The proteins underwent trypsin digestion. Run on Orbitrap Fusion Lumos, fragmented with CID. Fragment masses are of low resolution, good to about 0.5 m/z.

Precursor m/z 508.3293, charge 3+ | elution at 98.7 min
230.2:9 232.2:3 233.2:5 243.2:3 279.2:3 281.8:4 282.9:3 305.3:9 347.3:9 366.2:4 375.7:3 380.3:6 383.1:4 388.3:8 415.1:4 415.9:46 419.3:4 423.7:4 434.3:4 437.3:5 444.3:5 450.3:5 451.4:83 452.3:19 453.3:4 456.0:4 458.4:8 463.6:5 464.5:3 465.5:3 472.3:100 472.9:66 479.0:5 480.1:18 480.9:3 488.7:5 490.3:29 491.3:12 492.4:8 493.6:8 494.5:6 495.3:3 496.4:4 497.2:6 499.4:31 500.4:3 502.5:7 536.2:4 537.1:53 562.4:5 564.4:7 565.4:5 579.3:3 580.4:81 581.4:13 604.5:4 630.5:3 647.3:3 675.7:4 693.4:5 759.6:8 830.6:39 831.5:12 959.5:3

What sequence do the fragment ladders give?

Precursor neutral mass is 1521.966 Da (m/z 508.3293, charge state 3+).

y ladder (C-terminus first), start = water + proton (19.018):
y1 451.4: +432.4 = K(+304.21)
y2 580.4: +129.0 = E
y3 693.4: +113.0 = L/I
End of the y ladder to MH+: 829.6 = an unread stretch

Beginning at a proton (1.007), read the b ions from the N-terminus:
b? 630.5: +629.5 = an unread stretch
b? 759.6: +129.1 = E
b? 830.6: +71.0 = A
Step from the last b ion to MH+ less water: 674.4 = an unread stretch

So far the sequence reads <629.5>EALEK(tmtpro), with masses in place of the unread parts. Read L as L or I.

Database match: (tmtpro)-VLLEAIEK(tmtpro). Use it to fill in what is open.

(tmtpro)-VLL weighs 629.444, for the gap of 629.5.
Peptide mass: 1521.963 Da (calculated).

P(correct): 99%
Ions assigned:
* 451.4 = y1
* 580.4 = y2
* 693.4 = y3
* 347.3 = y3^2
* 630.5 = b3
* 759.6 = b4
* 830.6 = b5
* 415.9 = b5^2
* 472.3 = b6^2
* 537.1 = b7^2
* 562.4 = y2-H2O
* 499.4 = b2-H2O
* 452.3 = y1+i
* 500.4 = b2-H2O+i
* 581.4 = y2+i
* 831.5 = b5+i